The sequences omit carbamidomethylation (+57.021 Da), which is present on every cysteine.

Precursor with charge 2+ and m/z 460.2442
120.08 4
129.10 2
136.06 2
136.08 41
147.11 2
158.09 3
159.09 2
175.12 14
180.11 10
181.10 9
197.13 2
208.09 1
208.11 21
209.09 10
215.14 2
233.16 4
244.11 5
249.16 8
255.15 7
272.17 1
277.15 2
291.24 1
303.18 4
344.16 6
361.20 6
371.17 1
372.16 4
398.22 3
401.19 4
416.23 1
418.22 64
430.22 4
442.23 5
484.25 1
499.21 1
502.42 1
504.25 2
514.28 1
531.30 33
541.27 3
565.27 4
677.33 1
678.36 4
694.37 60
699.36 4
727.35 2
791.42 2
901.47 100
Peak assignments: 175.12 [y1 +R]; 361.20 [y2 +W]; 418.22 [y3 +G]; 531.30 [y4 +L]; 694.37 [y5 +Y]; 791.42 [y6 +P]; 158.09 [y1-NH3]; 401.19 [y3-NH3]; 514.28 [y4-NH3]; 677.33 [y5-NH3]; 208.11 [b2-H2O]; 209.09 [b2-NH3]; 371.17 [b3-H2O]; 372.16 [b3-NH3]; 484.25 [b4-H2O]; 541.27 [b5-H2O]; 727.35 [b6-H2O]; 244.11 [int GW]; 136.08 [imm. Y]; 159.09 [imm. W]
Ranked matches:
#1 QPYLGWR: confident
Modifications: none
Formula: C44H62N12O10
Calculated monoisotopic mass: 918.4712 Da
Error: +2.9 ppm
Explained intensity: 59%
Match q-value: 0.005
Order taken from the database: none

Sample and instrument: Organisms in this study: Spodoptera frugiperda and Trichoplusia ni. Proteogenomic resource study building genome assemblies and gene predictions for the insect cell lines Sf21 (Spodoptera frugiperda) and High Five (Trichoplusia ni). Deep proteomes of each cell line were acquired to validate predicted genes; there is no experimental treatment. Cleavage enzyme: trypsin. Peaks come from MaxQuant's processed lists, in which most multiply charged fragments are given as 1+.